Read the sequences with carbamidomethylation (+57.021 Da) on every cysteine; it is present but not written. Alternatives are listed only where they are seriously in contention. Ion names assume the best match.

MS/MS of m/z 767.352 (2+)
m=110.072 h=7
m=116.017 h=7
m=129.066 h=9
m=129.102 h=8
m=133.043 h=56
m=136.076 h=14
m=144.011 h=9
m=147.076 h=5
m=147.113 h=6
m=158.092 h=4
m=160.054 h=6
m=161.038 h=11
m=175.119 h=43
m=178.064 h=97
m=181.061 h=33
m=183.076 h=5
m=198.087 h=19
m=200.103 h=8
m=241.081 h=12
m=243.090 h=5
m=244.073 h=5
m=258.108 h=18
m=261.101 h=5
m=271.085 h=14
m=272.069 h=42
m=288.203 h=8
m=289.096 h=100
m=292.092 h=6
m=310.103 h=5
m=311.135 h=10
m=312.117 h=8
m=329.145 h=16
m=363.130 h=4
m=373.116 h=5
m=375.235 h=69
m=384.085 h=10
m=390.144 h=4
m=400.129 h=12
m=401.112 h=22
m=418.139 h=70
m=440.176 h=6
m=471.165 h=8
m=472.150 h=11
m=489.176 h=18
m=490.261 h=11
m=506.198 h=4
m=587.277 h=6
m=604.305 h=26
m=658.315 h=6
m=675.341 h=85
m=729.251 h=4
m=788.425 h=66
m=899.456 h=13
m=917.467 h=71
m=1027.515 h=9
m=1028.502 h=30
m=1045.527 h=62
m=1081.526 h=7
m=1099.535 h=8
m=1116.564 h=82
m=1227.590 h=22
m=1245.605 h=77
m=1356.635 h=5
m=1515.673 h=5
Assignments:
m/z 175.12: y1
m/z 288.20: y2
m/z 375.24: y3
m/z 490.26: y4
m/z 604.31: y5
m/z 675.34: y6
m/z 788.43: y7
m/z 917.47: y8
m/z 1045.53: y9
m/z 1116.56: y10
m/z 1245.61: y11
m/z 289.10: b2
m/z 418.14: b3
m/z 489.18: b4
m/z 158.09: y1-NH3
m/z 587.28: y5-NH3
m/z 658.32: y6-NH3
m/z 899.46: y8-H2O
m/z 1027.52: y9-H2O
m/z 1028.50: y9-NH3
m/z 1099.54: y10-NH3
m/z 1227.59: y11-H2O
m/z 1356.64: y12-NH3
m/z 271.09: b2-H2O
m/z 272.07: b2-NH3
m/z 400.13: b3-H2O
m/z 401.11: b3-NH3
m/z 471.17: b4-H2O
m/z 472.15: b4-NH3
m/z 729.25: b6-NH3
m/z 133.04: a1
m/z 261.10: a2
m/z 390.14: a3
m/z 200.10: int. AQ
m/z 258.11: int. QE
m/z 311.14: int. QEA-H2O
m/z 329.15: int. QEA
Best match: CQEAQEIANDSLR (confidence 99%)
Elemental formula: C60H100N20O25S
Calculated monoisotopic mass: 1532.6889 Da
Bonds covered: 11 of 12

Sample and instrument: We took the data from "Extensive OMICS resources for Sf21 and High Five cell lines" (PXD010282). The study's record names Spodoptera frugiperda and Trichoplusia ni. The protein sample was treated with trypsin for digestion. Multiply charged fragments may be listed at their singly charged m/z, since the data were charge-deconvoluted.